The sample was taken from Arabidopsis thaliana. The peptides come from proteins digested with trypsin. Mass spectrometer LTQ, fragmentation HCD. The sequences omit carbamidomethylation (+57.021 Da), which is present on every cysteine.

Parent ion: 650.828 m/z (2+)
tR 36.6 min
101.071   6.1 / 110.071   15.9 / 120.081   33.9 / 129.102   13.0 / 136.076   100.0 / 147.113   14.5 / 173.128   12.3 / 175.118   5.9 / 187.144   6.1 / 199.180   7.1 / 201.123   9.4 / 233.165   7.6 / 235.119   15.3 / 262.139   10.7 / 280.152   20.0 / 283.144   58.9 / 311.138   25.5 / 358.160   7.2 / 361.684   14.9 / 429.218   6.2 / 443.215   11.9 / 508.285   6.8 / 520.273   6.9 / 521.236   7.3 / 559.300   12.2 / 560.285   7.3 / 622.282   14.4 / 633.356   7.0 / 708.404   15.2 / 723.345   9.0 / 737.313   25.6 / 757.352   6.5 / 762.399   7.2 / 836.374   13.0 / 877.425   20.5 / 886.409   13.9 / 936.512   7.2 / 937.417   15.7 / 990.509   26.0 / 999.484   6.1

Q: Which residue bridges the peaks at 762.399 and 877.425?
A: Taking the difference yields 115.026, in agreement with aspartate (D), residue mass 115.027.

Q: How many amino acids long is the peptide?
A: It contains 11 residues.

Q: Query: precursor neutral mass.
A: With 1.00728 as the proton mass, (m/z − 1.00728) × 2 = 1299.641 Da.

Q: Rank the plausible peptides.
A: YFLDELNSTAK
Probability: 0.99

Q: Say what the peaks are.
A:
  120.081 F immonium
  129.102 y1-H2O
  136.076 Y immonium
  147.113 y1
  201.123 y2-NH3
  283.144 a2
  311.138 b2
  358.160 internal LDE
  520.273 y5
  521.236 b4-H2O
  560.285 y10-H2O^2
  633.356 y6
  762.399 y7
  877.425 y8
  990.509 y9

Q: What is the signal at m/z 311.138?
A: The peak at m/z 311.138 comes from b2, that is, the first 2 residues (YF), charge 1+.